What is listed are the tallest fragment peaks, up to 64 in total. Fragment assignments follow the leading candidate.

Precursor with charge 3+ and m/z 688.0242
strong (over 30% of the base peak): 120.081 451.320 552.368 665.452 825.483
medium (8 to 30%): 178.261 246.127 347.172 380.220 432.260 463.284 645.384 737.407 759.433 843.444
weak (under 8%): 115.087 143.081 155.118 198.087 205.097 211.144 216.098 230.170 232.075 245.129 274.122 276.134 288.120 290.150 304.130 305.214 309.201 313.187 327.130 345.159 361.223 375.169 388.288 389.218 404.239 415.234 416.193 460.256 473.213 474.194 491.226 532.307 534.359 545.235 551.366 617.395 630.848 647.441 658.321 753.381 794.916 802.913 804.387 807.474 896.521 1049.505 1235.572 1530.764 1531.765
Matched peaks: 451.320 y1+, 552.368 y2+, 665.452 y3+, 825.483 y4+, 896.521 y5+, 143.081 b2+, 290.150 b3+, 347.172 b4+, 460.256 b5+, 804.387 b9+, 534.359 y2-H2O+, 647.441 y3-H2O+, 807.474 y4-H2O+, 404.239 y4-H2O++, 658.321 b7-H2O+, 115.087 a2+, 432.260 a5+, 198.087 internal NT-H2O, 205.097 internal FG, 216.098 internal NT, 232.075 internal AC[Carbamidomethyl], 246.127 internal C[Carbamidomethyl]L-CO, 274.122 internal C[Carbamidomethyl]L, 276.134 internal AFG, 288.120 internal SEA, 345.159 internal AC[Carbamidomethyl]L, 375.169 internal C[Carbamidomethyl]LT, 389.218 internal AFGL, 120.081 imm F, 305.214 tag ion
First choice: AAFGLSEAGFNTAC[Carbamidomethyl]LTK[TMTpro], probability 0.99
Modifications: carbamidomethylation on C14 and a TMTpro tag on K17; Calculated mass: 2061.0526 Da; Precursor error: -0.9 ppm; Intensity explained: 65%; Backbone bonds with an ion: 10 of 16; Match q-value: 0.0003; Protein's organism: Mus musculus; Measured neutral mass: 2061.051 Da

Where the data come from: Organism: Mus musculus. Experimental condition: material: heart. enzyme=trypsin. Fragmentation was carried out by HCD, with Orbitrap Fusion Lumos as the instrument.